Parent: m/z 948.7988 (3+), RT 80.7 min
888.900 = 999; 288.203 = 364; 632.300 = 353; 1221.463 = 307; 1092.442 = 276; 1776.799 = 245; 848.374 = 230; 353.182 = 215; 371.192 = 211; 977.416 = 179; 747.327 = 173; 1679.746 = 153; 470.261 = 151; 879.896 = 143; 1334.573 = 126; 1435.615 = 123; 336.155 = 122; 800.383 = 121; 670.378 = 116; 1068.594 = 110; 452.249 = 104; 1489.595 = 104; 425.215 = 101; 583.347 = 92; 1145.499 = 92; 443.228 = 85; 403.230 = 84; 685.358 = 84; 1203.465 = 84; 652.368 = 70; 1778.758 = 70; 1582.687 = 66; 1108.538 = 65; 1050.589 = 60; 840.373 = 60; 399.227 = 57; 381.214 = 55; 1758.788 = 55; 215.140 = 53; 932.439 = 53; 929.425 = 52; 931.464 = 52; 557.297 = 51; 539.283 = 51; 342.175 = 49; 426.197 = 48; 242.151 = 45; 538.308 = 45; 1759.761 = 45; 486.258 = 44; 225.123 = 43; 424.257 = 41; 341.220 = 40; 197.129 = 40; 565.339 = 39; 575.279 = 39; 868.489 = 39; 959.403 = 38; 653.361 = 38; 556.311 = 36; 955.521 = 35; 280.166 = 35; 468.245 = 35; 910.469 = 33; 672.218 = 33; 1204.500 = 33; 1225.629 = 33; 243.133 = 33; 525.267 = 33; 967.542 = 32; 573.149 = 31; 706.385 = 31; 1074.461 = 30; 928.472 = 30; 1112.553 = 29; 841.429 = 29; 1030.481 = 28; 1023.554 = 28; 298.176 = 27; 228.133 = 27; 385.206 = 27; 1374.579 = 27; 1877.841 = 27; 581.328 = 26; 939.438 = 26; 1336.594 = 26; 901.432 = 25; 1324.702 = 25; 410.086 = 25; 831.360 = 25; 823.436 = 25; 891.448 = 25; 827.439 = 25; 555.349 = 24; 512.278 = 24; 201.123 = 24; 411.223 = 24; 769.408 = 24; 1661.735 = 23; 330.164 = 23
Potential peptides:
  ELQVLSPSLTPPFTIEDETDGGDDLR | 99%
Modified residues: none
Monoisotopic mass: 2843.3713 Da
Precursor mass error: +1.2 ppm
Intensity explained: 70%
Protein: Aspartate--tRNA ligase (aspS, D8DYU1)
What each peak is: 201.123 is internal LS | 215.140 is a2 | 225.123 is b2-H2O | 228.133 is internal QV | 242.151 is internal LQ | 243.133 is b2 | 280.166 is internal LSP-H2O | 288.203 is y2 | 298.176 is internal LSP | 341.220 is internal LQV | 353.182 is b3-H2O | 371.192 is b3 | 385.206 is internal LSPS | 399.227 is internal PSLT | 403.230 is y3 | 443.228 is internal TPPF | 452.249 is b4-H2O | 470.261 is b4 | 555.349 is a5 | 556.311 is internal PPFTI | 565.339 is b5-H2O | 575.279 is y5 | 583.347 is b5 | 632.300 is y6 | 652.368 is b6-H2O | 670.378 is b6 | 685.358 is internal PPFTIE | 747.327 is y7 | 840.373 is y15 2+ | 848.374 is y8 | 879.896 is y16-H2O 2+ | 888.900 is y16 2+ | 959.403 is y9-H2O | 967.542 is b9 | 977.416 is y9 | 1030.481 is y19-H2O 2+ | 1050.589 is b10-H2O | 1068.594 is b10 | 1092.442 is y10 | 1203.465 is y11-H2O | 1334.573 is y12 | 1435.615 is y13 | 1582.687 is y14 | 1661.735 is y15-H2O | 1679.746 is y15 | 1758.788 is y16-H2O | 1759.761 is y16-NH3 | 1776.799 is y16 | 1877.841 is y17

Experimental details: Species: Segatella baroniae B14. Sample details: strain: B14; material: cells; medium: M2-B. For digestion, trypsin was used. Fragmentation was carried out by HCD, with Q Exactive HF as the instrument.